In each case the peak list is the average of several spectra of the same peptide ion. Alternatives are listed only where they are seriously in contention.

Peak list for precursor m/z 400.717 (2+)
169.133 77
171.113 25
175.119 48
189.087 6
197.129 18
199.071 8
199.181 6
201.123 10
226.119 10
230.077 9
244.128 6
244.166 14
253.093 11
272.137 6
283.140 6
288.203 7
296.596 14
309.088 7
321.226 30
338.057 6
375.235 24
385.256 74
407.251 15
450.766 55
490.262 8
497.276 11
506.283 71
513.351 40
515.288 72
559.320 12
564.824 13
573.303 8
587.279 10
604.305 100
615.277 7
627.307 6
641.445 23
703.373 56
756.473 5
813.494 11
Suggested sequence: PVNDLSR (good, 95%)
Elemental formula: C33H57N11O12
Calculated monoisotopic mass: 799.4188 Da
Matched intensity: 36%
Interpreted peaks: 169.133 a2 | 175.119 y1 | 197.129 b2 | 375.235 y3 | 490.262 y4 | 587.279 y5-NH3 | 604.305 y5 | 703.373 y6

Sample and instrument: Taxon: Escherichia coli. Fragmentation: HCD.